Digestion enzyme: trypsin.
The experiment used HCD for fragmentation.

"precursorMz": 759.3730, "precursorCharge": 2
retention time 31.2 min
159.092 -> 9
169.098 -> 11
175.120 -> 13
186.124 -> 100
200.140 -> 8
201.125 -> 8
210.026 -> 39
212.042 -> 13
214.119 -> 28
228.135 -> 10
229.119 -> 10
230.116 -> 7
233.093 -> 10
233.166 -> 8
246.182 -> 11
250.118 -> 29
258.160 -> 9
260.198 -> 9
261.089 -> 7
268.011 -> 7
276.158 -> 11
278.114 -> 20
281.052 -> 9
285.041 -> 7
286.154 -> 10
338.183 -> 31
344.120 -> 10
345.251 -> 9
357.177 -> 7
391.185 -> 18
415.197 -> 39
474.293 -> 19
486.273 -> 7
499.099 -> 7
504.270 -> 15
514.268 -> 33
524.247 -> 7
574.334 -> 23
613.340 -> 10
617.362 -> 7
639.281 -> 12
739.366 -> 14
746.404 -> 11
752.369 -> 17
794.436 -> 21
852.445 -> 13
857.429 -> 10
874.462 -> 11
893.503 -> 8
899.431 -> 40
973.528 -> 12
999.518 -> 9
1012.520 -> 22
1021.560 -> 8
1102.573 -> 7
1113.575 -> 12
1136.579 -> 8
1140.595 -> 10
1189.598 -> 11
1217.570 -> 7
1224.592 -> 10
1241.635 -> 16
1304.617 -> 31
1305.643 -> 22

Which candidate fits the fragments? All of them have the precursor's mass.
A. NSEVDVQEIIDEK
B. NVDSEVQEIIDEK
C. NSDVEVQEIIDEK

B, NVDSEVQEIIDEK. Tally of matched b and y ions: 7 for A, 11 for B and 8 for C.

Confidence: 0.99
Peaks accounted for: {"a2": 186.124, "y11": 1304.617, "b2": 214.119, "y3": 391.185, "y4": 504.270, "y8": 973.528, "y7": 874.462, "y2": 276.158, "y6": 746.404, "y10": 1189.598, "b11-18": 1224.592, "y7-17": 857.429, "y9": 1102.573, "y5": 617.362, "internal EVQ": 357.177}